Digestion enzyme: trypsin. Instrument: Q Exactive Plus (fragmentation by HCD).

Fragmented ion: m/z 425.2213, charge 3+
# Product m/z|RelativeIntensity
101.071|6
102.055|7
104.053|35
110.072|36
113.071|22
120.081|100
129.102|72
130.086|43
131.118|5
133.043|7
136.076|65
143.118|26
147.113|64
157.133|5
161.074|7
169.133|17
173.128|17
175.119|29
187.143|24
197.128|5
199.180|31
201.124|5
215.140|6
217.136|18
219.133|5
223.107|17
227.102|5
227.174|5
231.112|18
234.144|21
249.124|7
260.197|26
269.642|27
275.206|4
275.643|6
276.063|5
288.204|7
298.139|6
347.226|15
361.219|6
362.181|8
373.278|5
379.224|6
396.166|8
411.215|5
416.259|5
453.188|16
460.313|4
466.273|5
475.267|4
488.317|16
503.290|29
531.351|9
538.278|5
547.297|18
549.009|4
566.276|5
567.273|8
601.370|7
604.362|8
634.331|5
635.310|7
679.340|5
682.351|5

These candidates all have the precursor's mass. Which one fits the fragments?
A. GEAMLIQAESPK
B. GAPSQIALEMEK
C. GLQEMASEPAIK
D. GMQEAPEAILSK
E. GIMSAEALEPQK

GMQEAPEAILSK, listed as D. Matched b and y ions stand at 1 for A, 1 for B, 2 for C, 6 for D and 1 for E.

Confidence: very strong
Interpreted peaks:
| m/z | ion |
|---|---|
| 101.071 | immonium Q |
| 102.055 | immonium E |
| 104.053 | immonium M |
| 129.102 | y(1)-H2O |
| 130.086 | y(1)-NH3 |
| 147.113 | y(1) |
| 161.074 | a(2) |
| 234.144 | y(2) |
| 347.226 | y(3) |
| 379.224 | y(7)^2 |
| 460.313 | y(4) |
| 531.351 | y(5) |